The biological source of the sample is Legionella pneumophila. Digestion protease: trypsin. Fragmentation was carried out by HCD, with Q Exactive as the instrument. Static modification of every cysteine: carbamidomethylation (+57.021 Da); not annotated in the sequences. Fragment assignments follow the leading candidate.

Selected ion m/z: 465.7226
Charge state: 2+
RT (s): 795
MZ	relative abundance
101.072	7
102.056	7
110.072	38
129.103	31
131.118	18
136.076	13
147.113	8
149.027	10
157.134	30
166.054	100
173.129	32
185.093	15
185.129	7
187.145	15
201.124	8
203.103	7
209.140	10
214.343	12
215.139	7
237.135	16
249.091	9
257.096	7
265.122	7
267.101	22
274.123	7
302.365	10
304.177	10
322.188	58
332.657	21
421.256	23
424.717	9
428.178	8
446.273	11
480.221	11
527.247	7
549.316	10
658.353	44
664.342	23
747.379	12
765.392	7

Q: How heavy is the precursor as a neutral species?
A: Neutral mass = 2 × (m/z − 1.00728) = 929.431 Da.

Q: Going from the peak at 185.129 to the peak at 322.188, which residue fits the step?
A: The gap comes to 137.059. The residue that fits is histidine (H), residue mass 137.059.

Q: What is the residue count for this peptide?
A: 9 residues in total.

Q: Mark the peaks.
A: y_1 +M[Oxidation] at 166.054 | y_2 +T at 267.101 | b_2 +AL at 185.129 | b_3 +H at 322.188 | b_4 +V at 421.256 | b_6 +GA at 549.316 | b_7 +D at 664.342 | b_8 +T at 765.392 | y_1-64 at 102.056 | y_2-64 at 203.103 | y_2-18 at 249.091 | b_3-18 at 304.177 | b_8-18 at 747.379 | a_2 at 157.134 | internal HV-28 at 209.140 | internal HV at 237.135 | imm. H at 110.072

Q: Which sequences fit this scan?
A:
#1 ALHVGADTM[Oxidation], probability 99%

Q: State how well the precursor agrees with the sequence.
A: That is an error of +3.2 ppm, since the calculated m/z is 465.7211.